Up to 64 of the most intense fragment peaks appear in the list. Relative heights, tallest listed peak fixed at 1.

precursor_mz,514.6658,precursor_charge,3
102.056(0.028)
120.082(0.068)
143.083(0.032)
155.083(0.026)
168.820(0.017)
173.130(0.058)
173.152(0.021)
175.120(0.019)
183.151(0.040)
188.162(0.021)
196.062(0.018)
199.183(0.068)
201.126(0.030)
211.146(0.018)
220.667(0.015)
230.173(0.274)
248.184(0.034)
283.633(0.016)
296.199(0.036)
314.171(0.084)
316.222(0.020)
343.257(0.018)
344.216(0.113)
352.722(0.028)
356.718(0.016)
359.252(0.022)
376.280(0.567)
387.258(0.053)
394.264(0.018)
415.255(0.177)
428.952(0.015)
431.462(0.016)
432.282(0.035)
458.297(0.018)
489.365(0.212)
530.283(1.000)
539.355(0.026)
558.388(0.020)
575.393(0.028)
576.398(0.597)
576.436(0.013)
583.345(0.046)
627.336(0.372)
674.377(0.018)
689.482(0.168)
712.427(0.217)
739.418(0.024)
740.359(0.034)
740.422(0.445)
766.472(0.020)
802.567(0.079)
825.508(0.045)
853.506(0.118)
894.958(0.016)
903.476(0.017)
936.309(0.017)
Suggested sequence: (+229.16)-NADPILISLK(+229.16) 99%
Modified residues: a TMT 6/10/11-plex tag on the N-terminus and a TMT 6/10/11-plex tag on K10
Elemental formula: C65[13C]8H126N14[15N]2O19
Calculated monoisotopic mass: 1540.9594 Da
Intensity explained: 83%
Bond coverage: 9 of 9
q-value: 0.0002
Source protein: Coronin-1C (Coro1c, Q9WUM4)
Position in protein: 382-391
Peak assignments:
102.056(0.028) <?>
120.082(0.068) <?>
143.083(0.032) <?>
155.083(0.026) <?>
168.820(0.017) <?>
173.130(0.058) <internal IS-CO>
173.152(0.021) <?>
175.120(0.019) <?>
183.151(0.040) <internal PI-CO>
188.162(0.021) <?>
196.062(0.018) <?>
199.183(0.068) <?>
201.126(0.030) <internal IS>
211.146(0.018) <internal PI>
220.667(0.015) <?>
230.173(0.274) <whole tag>
248.184(0.034) <?>
283.633(0.016) <?>
296.199(0.036) <?>
314.171(0.084) <?>
316.222(0.020) <a1>
343.257(0.018) <?>
344.216(0.113) <b1>
352.722(0.028) <?>
356.718(0.016) <?>
359.252(0.022) <y1-NH3>
376.280(0.567) <y1>
387.258(0.053) <a2>
394.264(0.018) <?>
415.255(0.177) <b2>
428.952(0.015) <?>
431.462(0.016) <?>
432.282(0.035) <?>
458.297(0.018) <?>
489.365(0.212) <y2>
530.283(1.000) <b3>
539.355(0.026) <?>
558.388(0.020) <y3-H2O>
575.393(0.028) <?>
576.398(0.597) <y3>
576.436(0.013) <?>
583.345(0.046) <?>
627.336(0.372) <b4>
674.377(0.018) <?>
689.482(0.168) <y4>
712.427(0.217) <a5>
739.418(0.024) <?>
740.359(0.034) <?>
740.422(0.445) <b5>
766.472(0.020) <?>
802.567(0.079) <y5>
825.508(0.045) <a6>
853.506(0.118) <b6>
894.958(0.016) <?>
903.476(0.017) <?>
936.309(0.017) <?>

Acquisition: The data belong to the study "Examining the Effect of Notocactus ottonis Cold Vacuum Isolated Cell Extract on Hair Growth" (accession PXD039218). The sample: organism: Mus musculus; material: skin; treatment: vehicle (propylene glycol, ethanol, water); time: 1 week; fraction: 4. Proteins were cut into peptides with trypsin. Data were collected with HCD fragmentation on Q Exactive.